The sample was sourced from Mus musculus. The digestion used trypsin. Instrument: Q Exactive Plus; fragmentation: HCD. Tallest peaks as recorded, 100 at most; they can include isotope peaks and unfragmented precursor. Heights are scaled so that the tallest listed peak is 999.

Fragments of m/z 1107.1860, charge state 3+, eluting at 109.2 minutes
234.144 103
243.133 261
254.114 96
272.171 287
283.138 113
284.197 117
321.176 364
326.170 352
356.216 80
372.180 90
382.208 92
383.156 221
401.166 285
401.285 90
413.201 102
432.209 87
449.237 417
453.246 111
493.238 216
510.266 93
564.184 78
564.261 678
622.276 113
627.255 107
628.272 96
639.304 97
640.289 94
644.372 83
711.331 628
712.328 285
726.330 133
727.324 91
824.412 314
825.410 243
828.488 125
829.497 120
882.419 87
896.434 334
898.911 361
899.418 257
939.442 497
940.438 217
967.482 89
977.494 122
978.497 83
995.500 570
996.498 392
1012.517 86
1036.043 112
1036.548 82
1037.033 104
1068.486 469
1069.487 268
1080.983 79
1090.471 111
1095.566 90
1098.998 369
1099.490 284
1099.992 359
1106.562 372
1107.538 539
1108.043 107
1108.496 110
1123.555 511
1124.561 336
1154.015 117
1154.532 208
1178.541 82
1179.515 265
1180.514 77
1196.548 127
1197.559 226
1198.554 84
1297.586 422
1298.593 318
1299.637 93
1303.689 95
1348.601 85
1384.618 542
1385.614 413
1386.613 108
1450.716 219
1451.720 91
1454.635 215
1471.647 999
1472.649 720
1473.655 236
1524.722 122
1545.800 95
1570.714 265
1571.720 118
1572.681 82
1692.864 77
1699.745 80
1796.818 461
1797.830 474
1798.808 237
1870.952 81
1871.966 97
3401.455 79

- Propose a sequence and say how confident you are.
  ELLEEGPQVQPSSEPEVSSTQEDLFDQSSK [near certain]

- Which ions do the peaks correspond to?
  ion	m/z
y13	1471.65
y13 isotope	1472.65
y5	564.26
y6	711.33
b9	995.50
y12	1384.62
b10	1123.56
y8	939.44
y16 isotope	1797.83
y9	1068.49
y16	1796.82
y11	1297.59
y4	449.24
y12 isotope	1385.61
b9 isotope	996.50
y20²⁺	1099.00
y3	321.18
y16²⁺	898.91
int(PEV)	326.17
b10 isotope	1124.56
b8	896.43
y11 isotope	1298.59
y7	824.41
int(PSSE)	401.17
y9 isotope	1069.49
y10-NH3	1179.52
y14	1570.71
b2	243.13
y16²⁺ isotope	899.42
y7 isotope	825.41
y13 2nd isotope	1473.66
y8 isotope	940.44
y13-NH3	1454.64
y10	1196.55
b9-H2O	977.49
y14 isotope	1571.72
y21-H2O²⁺	1154.02
int(GPQ)	283.14
int(PQVQ)	453.25
y20-NH3²⁺	1090.47
y12 2nd isotope	1386.61
y2	234.14
int(PEVS)	413.20
y11-H2O²⁺	640.29
int(GPQV)	382.21
y13-H2O²⁺	727.32
a10	1095.57
y4-NH3	432.21
b9-H2O isotope	978.50
y10-H2O	1178.54
y15	1699.75
b3	356.22
y10-NH3 isotope	1180.51

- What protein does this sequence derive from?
  TP53-binding protein 1 (Tp53bp1, P70399), residues 286 to 315 (not unique: other genes encoding it, 1).

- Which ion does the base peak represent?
  The ion y13 accounts for m/z 1471.647: the last 13 residues (SSTQEDLFDQSSK), charge 1+.

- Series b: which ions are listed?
  b2, b3, b8, b9 and b10.

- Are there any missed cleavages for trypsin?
  Count: 0.